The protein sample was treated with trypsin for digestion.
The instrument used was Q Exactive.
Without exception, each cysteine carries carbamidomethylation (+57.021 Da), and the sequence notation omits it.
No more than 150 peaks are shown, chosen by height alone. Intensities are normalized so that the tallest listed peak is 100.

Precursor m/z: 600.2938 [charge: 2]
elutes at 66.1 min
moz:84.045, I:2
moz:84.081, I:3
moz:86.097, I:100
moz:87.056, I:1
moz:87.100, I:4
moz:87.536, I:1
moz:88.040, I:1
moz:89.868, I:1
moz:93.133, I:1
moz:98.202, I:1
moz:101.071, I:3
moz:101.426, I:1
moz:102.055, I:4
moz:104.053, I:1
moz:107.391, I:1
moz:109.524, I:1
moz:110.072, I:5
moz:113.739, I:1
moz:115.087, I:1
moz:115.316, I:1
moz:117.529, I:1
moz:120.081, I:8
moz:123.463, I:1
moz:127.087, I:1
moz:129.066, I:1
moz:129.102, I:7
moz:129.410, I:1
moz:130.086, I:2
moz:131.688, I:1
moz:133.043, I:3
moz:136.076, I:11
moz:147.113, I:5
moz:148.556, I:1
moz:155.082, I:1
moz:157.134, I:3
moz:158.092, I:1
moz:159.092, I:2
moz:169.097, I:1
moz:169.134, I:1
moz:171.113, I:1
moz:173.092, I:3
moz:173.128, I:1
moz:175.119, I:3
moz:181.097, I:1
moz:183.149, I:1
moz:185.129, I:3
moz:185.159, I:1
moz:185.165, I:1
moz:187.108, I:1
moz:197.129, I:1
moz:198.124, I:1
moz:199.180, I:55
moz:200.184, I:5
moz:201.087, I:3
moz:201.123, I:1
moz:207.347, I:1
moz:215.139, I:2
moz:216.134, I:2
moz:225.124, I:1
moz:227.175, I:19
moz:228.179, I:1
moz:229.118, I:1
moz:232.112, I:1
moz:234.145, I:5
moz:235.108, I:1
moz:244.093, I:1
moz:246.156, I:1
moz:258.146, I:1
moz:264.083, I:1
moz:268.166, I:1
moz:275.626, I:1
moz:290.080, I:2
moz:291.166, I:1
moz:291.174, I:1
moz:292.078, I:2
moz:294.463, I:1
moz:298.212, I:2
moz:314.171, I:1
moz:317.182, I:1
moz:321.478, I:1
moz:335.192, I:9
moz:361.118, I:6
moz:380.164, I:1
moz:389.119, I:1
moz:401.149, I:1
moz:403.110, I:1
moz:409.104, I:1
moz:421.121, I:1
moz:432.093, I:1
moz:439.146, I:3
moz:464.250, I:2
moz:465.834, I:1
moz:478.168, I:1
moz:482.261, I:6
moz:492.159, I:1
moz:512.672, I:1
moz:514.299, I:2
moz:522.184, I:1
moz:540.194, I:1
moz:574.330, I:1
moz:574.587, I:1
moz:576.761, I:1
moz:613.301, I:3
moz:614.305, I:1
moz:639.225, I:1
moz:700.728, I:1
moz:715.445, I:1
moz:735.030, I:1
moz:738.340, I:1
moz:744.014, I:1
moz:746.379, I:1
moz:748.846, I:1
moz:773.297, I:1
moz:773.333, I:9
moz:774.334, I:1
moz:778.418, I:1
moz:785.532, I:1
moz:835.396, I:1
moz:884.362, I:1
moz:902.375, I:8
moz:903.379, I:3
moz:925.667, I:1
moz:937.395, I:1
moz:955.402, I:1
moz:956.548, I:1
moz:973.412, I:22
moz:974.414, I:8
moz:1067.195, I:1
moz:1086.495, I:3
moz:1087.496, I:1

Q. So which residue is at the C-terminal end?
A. It is lysine (K).

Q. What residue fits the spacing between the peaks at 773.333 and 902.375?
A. It works out to 129.042, which fits glutamate (E) (residue mass 129.043).

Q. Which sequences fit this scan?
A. ILAECMFTSK
Posterior probability: 0.99

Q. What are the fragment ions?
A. 84.045 is immonium E-H2O; 84.081 is immonium K-NH3; 86.097 is immonium L/I; 87.100 is immonium L/I M+1; 102.055 is immonium E; 104.053 is immonium M; 120.081 is immonium F; 129.102 is y1-H2O; 130.086 is y1-NH3; 133.043 is immonium C(cam); 147.113 is y1; 157.134 is LA-CO internal; 173.092 is AE-CO internal; 185.129 is LA internal; 199.180 is a2; 200.184 is a2 M+1; 201.087 is AE internal; 216.134 is y2-H2O; 227.175 is b2; 228.179 is b2 M+1; 234.145 is y2; 264.083 is CM-CO internal; 290.080 is EC internal; 292.078 is CM internal; 298.212 is b3; 314.171 is LAE internal; 317.182 is y3-H2O; 335.192 is y3; 361.118 is AEC internal; 380.164 is MFT internal; 403.110 is ECM-H2O internal; 421.121 is ECM internal; 439.146 is CMF internal; 464.250 is y4-H2O; 482.261 is y4; 492.159 is AECM internal; 540.194 is CMFT internal; 613.301 is y5; 614.305 is y5 M+1; 773.333 is y6; 774.334 is y6 M+1; 884.362 is y7-H2O; 902.375 is y7; 903.379 is y7 M+1; 955.402 is y8-H2O; 973.412 is y8; 974.414 is y8 M+1; 1086.495 is y9; 1087.496 is y9 M+1

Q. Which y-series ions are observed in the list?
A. y1, y2, y3, y4, y5, y6, y7, y8 and y9.

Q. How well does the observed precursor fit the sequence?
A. The mass error is +0.4 ppm, as the calculated m/z is 600.2936.

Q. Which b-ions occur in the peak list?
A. b2 and b3.